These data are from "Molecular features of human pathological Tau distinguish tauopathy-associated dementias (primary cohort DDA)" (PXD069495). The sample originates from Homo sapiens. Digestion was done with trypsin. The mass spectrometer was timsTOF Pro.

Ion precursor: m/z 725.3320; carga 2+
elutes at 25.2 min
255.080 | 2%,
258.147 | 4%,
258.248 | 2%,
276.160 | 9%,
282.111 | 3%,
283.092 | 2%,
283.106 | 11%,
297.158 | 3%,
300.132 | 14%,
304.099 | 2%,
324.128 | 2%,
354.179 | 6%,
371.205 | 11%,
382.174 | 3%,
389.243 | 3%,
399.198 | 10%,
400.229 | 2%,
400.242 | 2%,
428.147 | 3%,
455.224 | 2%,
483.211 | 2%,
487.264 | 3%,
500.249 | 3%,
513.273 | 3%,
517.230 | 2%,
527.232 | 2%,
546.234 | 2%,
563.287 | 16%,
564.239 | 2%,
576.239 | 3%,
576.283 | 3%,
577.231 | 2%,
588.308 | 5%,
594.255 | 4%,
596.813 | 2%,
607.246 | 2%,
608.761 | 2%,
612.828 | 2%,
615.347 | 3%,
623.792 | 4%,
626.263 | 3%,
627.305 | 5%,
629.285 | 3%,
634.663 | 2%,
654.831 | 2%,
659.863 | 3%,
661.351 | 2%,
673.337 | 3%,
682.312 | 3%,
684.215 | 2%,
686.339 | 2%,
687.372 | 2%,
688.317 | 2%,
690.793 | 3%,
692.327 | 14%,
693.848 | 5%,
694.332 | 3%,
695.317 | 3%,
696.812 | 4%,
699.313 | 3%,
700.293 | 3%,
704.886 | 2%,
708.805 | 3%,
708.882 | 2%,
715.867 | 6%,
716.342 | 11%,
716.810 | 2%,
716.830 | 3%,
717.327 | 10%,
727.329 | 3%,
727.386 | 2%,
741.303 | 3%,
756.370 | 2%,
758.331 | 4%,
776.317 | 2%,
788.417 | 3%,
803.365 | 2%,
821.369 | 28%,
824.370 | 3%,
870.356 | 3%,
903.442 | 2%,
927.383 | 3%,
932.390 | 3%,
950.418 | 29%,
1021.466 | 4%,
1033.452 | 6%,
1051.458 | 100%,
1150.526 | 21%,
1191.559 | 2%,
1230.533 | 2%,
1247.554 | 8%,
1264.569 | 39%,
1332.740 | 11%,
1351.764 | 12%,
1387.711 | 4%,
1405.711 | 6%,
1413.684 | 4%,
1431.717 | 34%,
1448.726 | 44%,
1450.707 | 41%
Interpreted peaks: y2 276.160, y3 389.243, y4 563.287, y5 692.327, y6 821.369, y7 950.418, y8 1051.458, y9 1150.526, y10 1264.569, y11^2 696.812, b3 300.132, b4 399.198, b5 500.249, b6 629.285, b7 758.331, y2-H2O 258.147, y6-H2O 803.365, y7-H2O 932.390, y8-H2O 1033.452, y8-H2O^2 517.230, y10-NH3 1247.554, y10-H2O^2 623.792, y11-NH3^2 688.317, b3-NH3 283.106, b4-NH3 382.174, b5-NH3 483.211, b7-NH3 741.303, b8-NH3 870.356, a4 371.205, p-NH3^2 716.810
Peptide: GQNVTEEEC[+71.0371]LEK (prob. 99%)
Mods: propionamide on C9 | Chemical formula: C58H96N16O25S | Error: +2.8 ppm | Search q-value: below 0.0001 | Protein match: Glycolipid transfer protein (GLTP, Q9NZD2) | Residues: 168-179 | Organism: Homo sapiens | Residues the ladder does not order: E11-K12